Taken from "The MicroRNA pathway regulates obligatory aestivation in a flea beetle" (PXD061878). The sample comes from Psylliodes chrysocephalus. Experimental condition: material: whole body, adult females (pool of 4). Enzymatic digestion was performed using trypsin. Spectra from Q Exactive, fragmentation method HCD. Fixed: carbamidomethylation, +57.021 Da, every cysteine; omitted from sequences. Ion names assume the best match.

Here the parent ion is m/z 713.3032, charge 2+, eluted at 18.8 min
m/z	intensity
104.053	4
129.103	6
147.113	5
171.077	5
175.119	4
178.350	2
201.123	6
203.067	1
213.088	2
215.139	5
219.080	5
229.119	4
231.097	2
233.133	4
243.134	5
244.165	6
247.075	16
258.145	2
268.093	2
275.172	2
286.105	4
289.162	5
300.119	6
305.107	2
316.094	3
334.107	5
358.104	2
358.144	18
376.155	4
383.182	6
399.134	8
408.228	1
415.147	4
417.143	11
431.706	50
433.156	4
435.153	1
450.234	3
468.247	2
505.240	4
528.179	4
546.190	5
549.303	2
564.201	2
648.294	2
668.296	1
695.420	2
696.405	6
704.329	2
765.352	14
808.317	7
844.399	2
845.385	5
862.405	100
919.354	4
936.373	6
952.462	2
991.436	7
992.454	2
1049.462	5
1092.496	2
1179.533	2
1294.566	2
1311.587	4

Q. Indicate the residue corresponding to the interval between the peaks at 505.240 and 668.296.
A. The two peaks differ by 163.056; this matches tyrosine (Y), residue mass 163.063.

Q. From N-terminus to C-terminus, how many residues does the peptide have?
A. Number of residues: 12.

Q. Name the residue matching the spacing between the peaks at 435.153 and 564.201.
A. Difference 129.048, in line with glutamate (E) (residue mass 129.043).

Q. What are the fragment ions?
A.
175.119	y(1) +R
289.162	y(2) +N
505.240	y(4) +SE
668.296	y(5) +Y
765.352	y(6) +P
383.182	y(6)++
862.405	y(7) +P
431.706	y(7)++
991.436	y(8) +E
1092.496	y(9) +T
1179.533	y(10) +S
1294.566	y(11) +D
247.075	b(2) +MD
334.107	b(3) +S
435.153	b(4) +T
564.201	b(5) +E
844.399	y(7)-H2O
845.385	y(7)-NH3
316.094	b(3)-H2O
417.143	b(4)-H2O
546.190	b(5)-H2O
219.080	a(2)
203.067	internal DS
213.088	internal TE-H2O
231.097	internal TE
433.156	internal DSTE
104.053	M immonium

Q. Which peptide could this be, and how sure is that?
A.
1. MDSTEPPYSENR	almost certain

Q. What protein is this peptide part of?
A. Elongation factor 1-alpha (PSYICH_LOCUS4170, A0A9P0CKU5), residues 155 to 166 (not unique: other genes encoding it, 1).